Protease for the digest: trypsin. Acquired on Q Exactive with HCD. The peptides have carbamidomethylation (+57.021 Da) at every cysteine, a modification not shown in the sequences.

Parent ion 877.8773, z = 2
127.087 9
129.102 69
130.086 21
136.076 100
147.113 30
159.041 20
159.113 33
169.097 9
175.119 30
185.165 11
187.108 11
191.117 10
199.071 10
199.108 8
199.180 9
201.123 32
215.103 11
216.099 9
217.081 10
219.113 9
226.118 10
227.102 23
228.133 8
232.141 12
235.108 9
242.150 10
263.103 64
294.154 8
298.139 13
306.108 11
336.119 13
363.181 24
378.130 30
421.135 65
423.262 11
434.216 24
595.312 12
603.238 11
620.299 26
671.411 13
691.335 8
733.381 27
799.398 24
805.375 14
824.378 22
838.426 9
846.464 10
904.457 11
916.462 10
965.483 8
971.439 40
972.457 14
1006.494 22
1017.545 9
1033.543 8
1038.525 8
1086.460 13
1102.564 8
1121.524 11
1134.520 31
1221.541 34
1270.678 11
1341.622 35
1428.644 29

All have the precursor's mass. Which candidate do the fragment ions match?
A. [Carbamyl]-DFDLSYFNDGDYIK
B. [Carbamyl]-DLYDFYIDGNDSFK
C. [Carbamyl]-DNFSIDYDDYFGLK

Option A: [Carbamyl]-DFDLSYFNDGDYIK.

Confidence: highly likely, 85%
Peak assignments:
147.113  y1
423.262  y3
595.312  y5
824.378  y7
971.439  y8
1134.520  y9
1221.541  y10
159.041  b1
306.108  b2
421.135  b3
129.102  y1-H2O
130.086  y1-NH3
603.238  b5-H2O
336.119  int(GDY)
136.076  imm(Y)